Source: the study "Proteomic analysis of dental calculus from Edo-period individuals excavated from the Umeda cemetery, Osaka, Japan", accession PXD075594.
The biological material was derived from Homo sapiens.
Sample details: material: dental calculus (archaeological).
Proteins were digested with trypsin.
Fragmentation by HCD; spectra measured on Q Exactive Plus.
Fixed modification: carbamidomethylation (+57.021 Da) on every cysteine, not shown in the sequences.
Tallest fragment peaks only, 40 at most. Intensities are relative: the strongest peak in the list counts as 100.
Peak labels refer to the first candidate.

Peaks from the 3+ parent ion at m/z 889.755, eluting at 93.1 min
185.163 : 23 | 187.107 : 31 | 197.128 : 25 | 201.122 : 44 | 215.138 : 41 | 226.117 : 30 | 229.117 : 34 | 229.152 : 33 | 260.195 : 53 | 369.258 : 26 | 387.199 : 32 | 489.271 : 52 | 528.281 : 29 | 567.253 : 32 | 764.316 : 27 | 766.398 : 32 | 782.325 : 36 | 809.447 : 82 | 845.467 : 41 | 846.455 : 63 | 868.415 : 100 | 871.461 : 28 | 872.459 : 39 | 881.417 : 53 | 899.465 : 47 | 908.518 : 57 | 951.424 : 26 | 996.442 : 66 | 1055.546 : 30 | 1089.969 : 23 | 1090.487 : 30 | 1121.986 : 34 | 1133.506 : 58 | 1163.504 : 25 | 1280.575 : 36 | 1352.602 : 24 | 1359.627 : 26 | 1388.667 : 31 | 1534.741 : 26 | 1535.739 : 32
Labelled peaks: a_2 185.163, int. EV-CO 201.122, int. EV 229.117, y_2 260.195, b_3 369.258, b_9++ 528.281, y_9++ 567.253, y_6 766.398, b_7 809.447, precursor-CH4SO+++ 868.415, y_7 881.417, b_8 908.518, b_16++ 951.424, y_8 996.442, b_9 1055.546, b_19-H2O++ 1121.986, y_9 1133.506, y_10 1280.575, b_13 1534.741, b_13 isotope 1535.739
Match: LVRPEVDVM(+15.99)CTAFHDN(+0.98)EETFLK
Estimated probability: 0.90
Monoisotopic mass: 2666.2356 Da
Bond coverage: 10 of 21
Protein: Albumin (ALB, P02768)
Stretches of unproven order: L1-R3, P4-D7, C10-A12, E17-F20, L21-K22